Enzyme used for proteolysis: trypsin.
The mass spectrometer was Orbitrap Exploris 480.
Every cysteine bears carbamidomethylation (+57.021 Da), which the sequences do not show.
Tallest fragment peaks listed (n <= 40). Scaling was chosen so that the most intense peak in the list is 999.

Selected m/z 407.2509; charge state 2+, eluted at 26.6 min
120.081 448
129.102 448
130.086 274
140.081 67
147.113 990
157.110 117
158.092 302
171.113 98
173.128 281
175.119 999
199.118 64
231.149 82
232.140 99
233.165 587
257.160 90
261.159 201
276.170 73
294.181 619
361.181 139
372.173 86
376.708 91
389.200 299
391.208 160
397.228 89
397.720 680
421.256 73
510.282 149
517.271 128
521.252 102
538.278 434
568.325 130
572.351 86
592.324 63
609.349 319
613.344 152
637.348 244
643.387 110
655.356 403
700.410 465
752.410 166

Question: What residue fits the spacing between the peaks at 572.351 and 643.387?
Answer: The gap equals 71.036 and corresponds to alanine (A), which has a residue mass of 71.037.

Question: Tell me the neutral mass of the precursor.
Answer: The m/z less the proton mass (1.00728), all multiplied by 2, is 812.487 Da.

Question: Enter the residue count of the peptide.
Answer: 8 residues.

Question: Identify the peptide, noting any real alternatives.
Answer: IGAGQVIR (0.95)

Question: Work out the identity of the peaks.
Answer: y1-17 at 158.092 | b2 at 171.113 | y1 at 175.119 | y5 at 572.351 | y6 at 643.387 | y7 at 700.410